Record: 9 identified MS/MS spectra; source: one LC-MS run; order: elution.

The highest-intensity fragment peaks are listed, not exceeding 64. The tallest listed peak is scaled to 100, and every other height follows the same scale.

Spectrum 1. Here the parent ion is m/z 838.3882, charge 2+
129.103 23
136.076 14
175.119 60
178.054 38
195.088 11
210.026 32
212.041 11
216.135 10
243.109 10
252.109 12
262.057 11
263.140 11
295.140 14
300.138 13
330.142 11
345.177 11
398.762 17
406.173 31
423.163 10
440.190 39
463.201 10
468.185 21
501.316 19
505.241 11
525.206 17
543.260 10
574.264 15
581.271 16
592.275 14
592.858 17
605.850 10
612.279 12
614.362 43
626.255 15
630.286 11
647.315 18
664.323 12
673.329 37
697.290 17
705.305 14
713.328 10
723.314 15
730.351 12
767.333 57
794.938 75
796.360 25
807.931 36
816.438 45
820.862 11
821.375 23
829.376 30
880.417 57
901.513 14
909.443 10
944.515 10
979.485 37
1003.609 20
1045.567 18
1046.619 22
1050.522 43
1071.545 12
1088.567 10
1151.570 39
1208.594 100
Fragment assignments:
ion	m/z
y1 +R	175.119
y5	581.271
y7 +GE	767.333
y8 +I	880.417
y9 +V	979.485
y10 +A	1050.522
y11 +T	1151.570
y12 +G	1208.594
y13^2 +H	673.329
y14^2 +N	730.351
b4	468.185
b5 +G	525.206
b6 +T	626.255
b7 +A	697.290
b8 +V	796.360
b9 +I	909.443
y3-NH3	330.142
y13-H2O^2	664.323
a4	440.190
p-H2O^2	829.376
int. HG	195.088
int. NH	252.109
Proposed peptide: SENHGTAVIGEFSGDR
P(correct): 99%
PTMs: none

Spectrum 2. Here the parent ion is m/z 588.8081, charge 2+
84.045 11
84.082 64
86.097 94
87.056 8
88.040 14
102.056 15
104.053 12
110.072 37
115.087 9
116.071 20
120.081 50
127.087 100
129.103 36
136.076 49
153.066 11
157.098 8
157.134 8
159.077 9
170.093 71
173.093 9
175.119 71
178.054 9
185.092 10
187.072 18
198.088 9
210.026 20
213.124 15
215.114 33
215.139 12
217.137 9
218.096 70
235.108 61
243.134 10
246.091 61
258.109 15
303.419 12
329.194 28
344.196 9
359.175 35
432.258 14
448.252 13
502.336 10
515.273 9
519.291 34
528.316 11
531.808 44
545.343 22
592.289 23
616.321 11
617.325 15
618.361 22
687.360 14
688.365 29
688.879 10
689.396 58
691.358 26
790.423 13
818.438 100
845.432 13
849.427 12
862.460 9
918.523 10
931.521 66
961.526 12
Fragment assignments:
ion	m/z
y1 +R	175.119
y4 +TTA	448.252
y5 +A	519.291
y6 +V	618.361
y7 +A	689.396
y8 +E	818.438
y9 +I	931.521
b2 +NM	246.091
b3 +I	359.175
y3-H2O	329.194
a1	87.056
a2	218.096
Imm-E-H2O	84.045
Imm-L/I	86.097
Imm-E	102.056
Imm-M	104.053
Proposed peptide: NMIEAVATTAR
P(correct): 99%
PTMs: none

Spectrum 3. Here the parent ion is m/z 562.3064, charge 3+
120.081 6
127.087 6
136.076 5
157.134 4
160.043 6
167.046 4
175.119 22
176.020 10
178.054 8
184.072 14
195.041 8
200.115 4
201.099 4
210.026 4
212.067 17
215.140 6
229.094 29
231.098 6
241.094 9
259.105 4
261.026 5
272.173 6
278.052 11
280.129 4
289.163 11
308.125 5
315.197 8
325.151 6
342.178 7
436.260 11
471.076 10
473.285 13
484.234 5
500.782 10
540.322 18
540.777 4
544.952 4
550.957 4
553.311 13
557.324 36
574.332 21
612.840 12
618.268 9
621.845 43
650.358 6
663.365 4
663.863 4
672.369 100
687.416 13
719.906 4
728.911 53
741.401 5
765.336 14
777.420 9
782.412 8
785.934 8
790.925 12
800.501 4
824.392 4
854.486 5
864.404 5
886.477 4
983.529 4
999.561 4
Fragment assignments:
ion	m/z
y1 +R	175.119
y4 +QGL	473.285
y5^2 +R	315.197
y7^2 +IE	436.260
y8^2 +E	500.782
y9^2 +L	557.324
y10^2 +E	621.845
y11^2 +T	672.369
y12^2 +L	728.911
y13^2 +N	785.934
b2 +NN	229.094
b3 +L	342.178
y6-NH3	741.401
y7-NH3	854.486
y8-NH3	983.529
y10-H2O^2	612.840
y11-H2O^2	663.365
y11-NH3^2	663.863
y12-H2O^2	719.906
y13-NH3^2	777.420
b2-NH3	212.067
b3-NH3	325.151
a2	201.099
int. LT	215.140
int. TE	231.098
Proposed peptide: NNLTELEIERQGLR
P(correct): 99%
PTMs: none

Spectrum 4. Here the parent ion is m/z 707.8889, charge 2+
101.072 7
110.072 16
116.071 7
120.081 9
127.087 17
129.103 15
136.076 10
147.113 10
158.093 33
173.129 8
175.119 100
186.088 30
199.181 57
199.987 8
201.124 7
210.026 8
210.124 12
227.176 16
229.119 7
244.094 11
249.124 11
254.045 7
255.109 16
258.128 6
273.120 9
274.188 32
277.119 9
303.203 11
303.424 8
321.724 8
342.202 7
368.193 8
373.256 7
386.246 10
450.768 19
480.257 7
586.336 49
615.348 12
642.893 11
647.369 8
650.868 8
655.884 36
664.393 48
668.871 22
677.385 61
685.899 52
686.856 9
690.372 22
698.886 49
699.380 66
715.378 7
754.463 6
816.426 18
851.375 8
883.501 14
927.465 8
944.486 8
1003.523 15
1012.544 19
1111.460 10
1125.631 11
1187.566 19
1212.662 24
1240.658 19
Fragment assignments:
ion	m/z
y1 +R	175.119
y2 +V	274.188
y3 +V	373.256
y6^2 +ELR	386.246
y7^2 +E	450.768
y10^2 +SLE	615.348
y11^2 +A	650.868
b2 +NA	186.088
b3 +S	273.120
b11	1240.658
y6-NH3	754.463
y7-NH3	883.501
y8-NH3	1012.544
y9-NH3	1125.631
y10-NH3	1212.662
b3-H2O	255.109
b4-H2O	368.193
a2	158.093
p-H2O^2	698.886
p-NH3^2	699.380
int. SL-CO	173.129
int. SL	201.124
Proposed peptide: NASLEEELRVVR
P(correct): 99%
PTMs: none

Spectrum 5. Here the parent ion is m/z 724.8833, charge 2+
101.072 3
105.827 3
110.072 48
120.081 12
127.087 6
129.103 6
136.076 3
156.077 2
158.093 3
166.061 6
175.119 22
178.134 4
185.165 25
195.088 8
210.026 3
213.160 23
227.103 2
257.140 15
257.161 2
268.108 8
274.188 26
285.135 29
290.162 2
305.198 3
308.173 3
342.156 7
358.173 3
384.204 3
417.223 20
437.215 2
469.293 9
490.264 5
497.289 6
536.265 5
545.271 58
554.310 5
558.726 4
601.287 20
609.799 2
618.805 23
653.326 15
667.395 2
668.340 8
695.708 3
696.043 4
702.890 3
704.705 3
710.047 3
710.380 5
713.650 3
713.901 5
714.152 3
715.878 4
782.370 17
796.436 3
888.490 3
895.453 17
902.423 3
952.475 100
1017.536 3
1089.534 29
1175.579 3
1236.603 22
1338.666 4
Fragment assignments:
ion	m/z
y1 +R	175.119
y2 +V	274.188
y4 +SE	490.264
y5 +Y	653.326
y6 +E	782.370
y7 +L	895.453
y8 +G	952.475
y9 +H	1089.534
y9^2	545.271
y10 +F	1236.603
y10^2	618.805
y11^2 +V	668.340
b2 +IV	213.160
b4 +FH	497.289
b5 +G	554.310
b6 +L	667.395
b7 +E	796.436
b10 +YSE	1175.579
y1-NH3	158.093
y2-NH3	257.161
y9-H2O^2	536.265
y10-H2O^2	609.799
a2	185.165
a4	469.293
p-H2O^2	715.878
int. HG	195.088
int. FH-CO	257.140
int. FH	285.135
int. HGL	308.173
int. FHG	342.156
int. VFH	384.204
int. HGLE	437.215
Imm-H	110.072
Imm-F	120.081
Imm-Y	136.076
Proposed peptide: IVFHGLEYSEVR
P(correct): 99%
PTMs: none

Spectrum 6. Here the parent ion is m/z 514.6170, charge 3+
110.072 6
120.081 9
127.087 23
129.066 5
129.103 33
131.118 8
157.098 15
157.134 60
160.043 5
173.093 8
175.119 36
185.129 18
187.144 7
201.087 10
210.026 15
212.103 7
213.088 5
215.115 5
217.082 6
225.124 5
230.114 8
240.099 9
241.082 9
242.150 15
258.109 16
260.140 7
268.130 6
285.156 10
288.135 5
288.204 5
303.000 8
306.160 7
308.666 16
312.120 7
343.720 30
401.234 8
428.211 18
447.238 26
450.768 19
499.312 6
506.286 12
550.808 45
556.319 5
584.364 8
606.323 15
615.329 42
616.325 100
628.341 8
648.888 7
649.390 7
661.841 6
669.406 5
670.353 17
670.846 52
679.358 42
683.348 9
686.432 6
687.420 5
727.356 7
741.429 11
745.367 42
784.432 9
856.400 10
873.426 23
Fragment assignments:
ion	m/z
y1 +R	175.119
y2 +L	288.204
y5 +LER	686.432
y5^2	343.720
y6^2 +D	401.234
y7^2 +V	450.768
y9^2 +AE	550.808
y10^2 +E	615.329
y11^2 +Q	679.358
b2 +AL	185.129
b8	856.400
y4-NH3	556.319
y5-NH3	669.406
y6-NH3	784.432
y8-H2O^2	506.286
y10-H2O^2	606.323
y11-H2O^2	670.353
y11-NH3^2	670.846
a2	157.134
int. EA-CO	173.093
int. EA	201.087
int. QE-CO	230.114
int. QE-H2O	240.099
int. LQ	242.150
int. QE	258.109
Proposed peptide: ALQEAEVDLERLR
P(correct): 99%
PTMs: none

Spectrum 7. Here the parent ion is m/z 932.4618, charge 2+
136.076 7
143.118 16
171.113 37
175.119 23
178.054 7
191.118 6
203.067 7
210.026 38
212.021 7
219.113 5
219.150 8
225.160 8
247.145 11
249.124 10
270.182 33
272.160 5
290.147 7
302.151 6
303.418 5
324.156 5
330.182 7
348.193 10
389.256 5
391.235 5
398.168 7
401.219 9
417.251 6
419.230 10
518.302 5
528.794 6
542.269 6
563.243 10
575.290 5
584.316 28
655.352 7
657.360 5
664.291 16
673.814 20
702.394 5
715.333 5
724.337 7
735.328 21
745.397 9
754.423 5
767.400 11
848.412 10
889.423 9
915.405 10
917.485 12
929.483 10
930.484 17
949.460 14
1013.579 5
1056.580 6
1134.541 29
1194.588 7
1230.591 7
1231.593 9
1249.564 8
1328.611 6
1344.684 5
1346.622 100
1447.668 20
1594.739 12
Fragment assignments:
ion	m/z
y1 +R	175.119
y2 +D	290.147
y5 +GSE	563.243
y6 +T	664.291
y7 +A	735.328
y8 +L	848.412
y9 +T	949.460
y11 +GQ	1134.541
y12 +D	1249.564
y13 +P	1346.622
y13^2	673.814
y14 +T	1447.668
y14^2	724.337
y15 +F	1594.739
b2 +AV	171.113
b3 +V	270.182
b4 +F	417.251
b5 +T	518.302
y13-H2O	1328.611
y14-H2O^2	715.333
a2	143.118
a4	389.256
int. VF-CO	219.150
int. VF	247.145
int. FT	249.124
int. VFT-H2O	330.182
int. VFT	348.193
int. PDGQ	398.168
Proposed peptide: AVVFTPDGQTLATGSEDR
P(correct): 99%
PTMs: none

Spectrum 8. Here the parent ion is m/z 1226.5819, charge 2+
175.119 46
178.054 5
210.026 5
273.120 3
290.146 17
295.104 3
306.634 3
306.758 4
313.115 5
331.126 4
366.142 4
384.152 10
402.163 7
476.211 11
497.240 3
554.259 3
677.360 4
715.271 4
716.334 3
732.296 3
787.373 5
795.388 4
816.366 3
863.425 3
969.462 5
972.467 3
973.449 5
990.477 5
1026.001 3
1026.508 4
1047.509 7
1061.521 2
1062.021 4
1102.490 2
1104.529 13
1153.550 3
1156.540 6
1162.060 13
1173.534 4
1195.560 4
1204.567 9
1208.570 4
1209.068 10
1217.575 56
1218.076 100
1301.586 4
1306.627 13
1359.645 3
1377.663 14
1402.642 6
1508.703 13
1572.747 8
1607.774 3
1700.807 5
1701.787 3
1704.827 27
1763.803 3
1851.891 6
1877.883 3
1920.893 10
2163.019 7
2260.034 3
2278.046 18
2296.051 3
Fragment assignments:
ion	m/z
y1 +R	175.119
y2 +D	290.146
y4 +GE	476.211
y8	990.477
y14^2	795.388
y17^2 +GYQ	969.462
y18^2 +I	1026.001
y19^2 +A	1061.521
y21^2 +NS	1162.060
b3 +ENS	331.126
b4 +A	402.163
b20	2163.019
b21 +D	2278.046
y2-NH3	273.120
y6-NH3	716.334
y7-NH3	787.373
y8-H2O	972.467
y8-NH3	973.449
y9-NH3	1102.490
y10-NH3	1173.534
y11-NH3	1301.586
y12-NH3	1402.642
y14-NH3	1572.747
y15-NH3	1700.807
y17-NH3	1920.893
y21-NH3^2	1153.550
b3-H2O	313.115
b4-H2O	384.152
b5-H2O	497.240
b6-H2O	554.259
b16-H2O	1701.787
b21-H2O	2260.034
p-H2O^2	1217.575
p-NH3^2	1218.076
y18^2+i	1026.508
y19^2+i	1062.021
Proposed peptide: ENSAIGYQGLTQAEWATRGEDR
P(correct): 90%
PTMs: none

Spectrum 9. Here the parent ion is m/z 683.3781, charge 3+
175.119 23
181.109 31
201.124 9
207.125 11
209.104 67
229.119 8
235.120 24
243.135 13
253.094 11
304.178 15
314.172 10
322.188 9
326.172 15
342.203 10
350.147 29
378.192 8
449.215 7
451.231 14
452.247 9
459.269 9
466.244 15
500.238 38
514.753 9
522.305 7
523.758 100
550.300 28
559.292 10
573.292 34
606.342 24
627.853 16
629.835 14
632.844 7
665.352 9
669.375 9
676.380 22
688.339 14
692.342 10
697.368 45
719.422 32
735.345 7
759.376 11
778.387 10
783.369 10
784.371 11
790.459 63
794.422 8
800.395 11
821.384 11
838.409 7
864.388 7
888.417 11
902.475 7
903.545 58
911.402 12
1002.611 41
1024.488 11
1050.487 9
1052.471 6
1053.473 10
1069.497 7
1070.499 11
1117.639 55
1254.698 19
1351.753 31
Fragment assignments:
ion	m/z
y1 +R	175.119
y4 +NLG	459.269
y5 +F	606.342
y6 +L	719.422
y7 +A	790.459
y8 +L	903.545
y9 +V	1002.611
y10 +D	1117.639
y11 +H	1254.698
y11^2	627.853
y12 +P	1351.753
y12^2	676.380
b2 +HA	209.104
b3 +L	322.188
b4 +E	451.231
b5 +V	550.300
b6 +F	697.368
b7 +P	794.422
b8^2 +H	466.244
b9^2 +D	523.758
b10^2 +V	573.292
b11^2 +L	629.835
b12^2 +A	665.352
b3-H2O	304.178
b9-H2O^2	514.753
a2	181.109
a5	522.305
a6	669.375
int. EV-CO	201.124
int. PH-CO	207.125
int. EV	229.119
int. PH	235.120
int. LE	243.135
int. HD	253.094
int. ALE	314.172
int. LEV	342.203
int. PHD	350.147
int. PHDV	449.215
Proposed peptide: HALEVFPHDVLALFNLGR
P(correct): 99%
PTMs: none

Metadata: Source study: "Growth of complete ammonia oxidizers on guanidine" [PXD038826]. The sample material stems from Candidatus Nitrospira inopinata. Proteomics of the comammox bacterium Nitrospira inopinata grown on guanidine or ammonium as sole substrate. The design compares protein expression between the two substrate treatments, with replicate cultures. Protease used: trypsin. Recorded with HCD fragmentation (instrument: Q Exactive HF).